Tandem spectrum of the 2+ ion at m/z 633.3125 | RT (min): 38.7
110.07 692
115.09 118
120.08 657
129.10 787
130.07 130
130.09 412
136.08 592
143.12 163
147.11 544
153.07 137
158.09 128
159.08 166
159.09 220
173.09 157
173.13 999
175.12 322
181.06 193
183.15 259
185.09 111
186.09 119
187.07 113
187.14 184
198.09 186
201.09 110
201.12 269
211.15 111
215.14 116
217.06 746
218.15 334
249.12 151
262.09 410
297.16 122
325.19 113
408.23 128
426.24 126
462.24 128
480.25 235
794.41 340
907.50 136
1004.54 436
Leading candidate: M(+15.99)NPINTVFDAK - 0.99
Mods: oxidation on M1
Share of listed intensity explained: 44%
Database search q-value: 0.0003
Observed mass: 1264.610 Da
Stretches of unproven order: M1-N2, P3-I4, N5-V7, F8-D9
Assignments:
immonium F 120.08
y1-H2O+ 129.10
y1-NH3+ 130.09
y1+ 147.11
b2-CH4SO+ 198.09
y2-NH3+ 201.12
y2+ 218.15
b2+ 262.09
int(NPI) 325.19
b4-CH4SO+ 408.23
y4-H2O+ 462.24
y4+ 480.25
y7+ 794.41
y9+ 1004.54

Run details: Protein digestion was performed with trypsin. How were the ions fragmented? By HCD.